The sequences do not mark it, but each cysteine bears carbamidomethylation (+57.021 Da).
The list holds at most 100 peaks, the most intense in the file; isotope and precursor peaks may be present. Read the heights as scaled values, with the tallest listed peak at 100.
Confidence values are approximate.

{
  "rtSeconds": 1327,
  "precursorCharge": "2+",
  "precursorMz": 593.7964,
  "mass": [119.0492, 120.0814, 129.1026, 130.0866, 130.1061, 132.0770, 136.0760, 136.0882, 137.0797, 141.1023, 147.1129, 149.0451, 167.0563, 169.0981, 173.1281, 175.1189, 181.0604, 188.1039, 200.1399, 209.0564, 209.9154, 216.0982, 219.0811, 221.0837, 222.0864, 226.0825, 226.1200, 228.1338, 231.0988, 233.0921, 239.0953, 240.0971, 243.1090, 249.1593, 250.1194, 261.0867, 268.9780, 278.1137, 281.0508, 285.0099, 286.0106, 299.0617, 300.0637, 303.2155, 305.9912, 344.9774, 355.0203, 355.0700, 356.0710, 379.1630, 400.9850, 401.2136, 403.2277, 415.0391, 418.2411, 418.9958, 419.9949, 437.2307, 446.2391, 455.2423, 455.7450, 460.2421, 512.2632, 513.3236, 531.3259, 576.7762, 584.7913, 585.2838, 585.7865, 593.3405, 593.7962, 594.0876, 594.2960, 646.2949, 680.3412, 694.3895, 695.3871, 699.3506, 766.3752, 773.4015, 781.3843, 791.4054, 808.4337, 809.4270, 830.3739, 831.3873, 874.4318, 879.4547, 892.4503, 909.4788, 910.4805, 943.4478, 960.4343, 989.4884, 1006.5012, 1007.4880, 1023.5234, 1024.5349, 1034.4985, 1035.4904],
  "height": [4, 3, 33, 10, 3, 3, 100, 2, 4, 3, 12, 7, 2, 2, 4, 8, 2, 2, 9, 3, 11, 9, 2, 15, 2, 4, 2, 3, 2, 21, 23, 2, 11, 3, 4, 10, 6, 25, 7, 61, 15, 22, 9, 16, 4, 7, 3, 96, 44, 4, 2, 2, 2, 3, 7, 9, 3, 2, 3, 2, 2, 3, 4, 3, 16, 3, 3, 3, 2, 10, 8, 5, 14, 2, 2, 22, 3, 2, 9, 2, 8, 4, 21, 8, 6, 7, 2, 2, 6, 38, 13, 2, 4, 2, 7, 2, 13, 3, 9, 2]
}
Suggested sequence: YNTNYIDRK (confidence 0.99)
Molecular formula: C52H79N15O17 | Calculated monoisotopic mass: 1185.5778 Da | Backbone bonds with an ion: 8 of 8 | Source protein: Transcriptional regulator, MarR family (CD630_32080, Q17ZV2) | Residues: 14-22 | Organism: Clostridioides difficile | Observed mass: 1185.578 Da | Residues the ladder does not order: none
Peaks accounted for:
y_1-H2O 129.1026
y_1-NH3 130.0866
y_1-H2O M+1 130.1061
immonium Y 136.0760
immonium Y M+1 137.0797
y_1 147.1129
a_2 250.1194
b_2-NH3 261.0867
b_2 278.1137
y_2 303.2155
b_3 379.1630
y_3-NH3 401.2136
y_3 418.2411
y_7-H2O^2+ 446.2391
y_7^2+ 455.2423
y_7^2+ M+1 455.7450
y_8^2+ 512.2632
y_4 531.3259
p-H2O^2+ 584.7913
p-NH3^2+ 585.2838
p-NH3^2+ M+1 585.7865
p^2+ 593.7962
y_5 694.3895
y_5 M+1 695.3871
y_6-NH3 791.4054
y_6 808.4337
y_7-NH3 892.4503
y_7 909.4788
y_7 M+1 910.4805
y_8-NH3 1006.5012
y_8 1023.5234
y_8 M+1 1024.5349

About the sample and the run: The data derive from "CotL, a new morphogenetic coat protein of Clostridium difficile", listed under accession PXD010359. The sample under study is from Clostridioides difficile 630. The sample: strain: 630; material: spores; extract: total spore proteins, urea 8 M. The peptides come from proteins digested with trypsin. The spectra come from Q Exactive HF, and fragmentation was by HCD.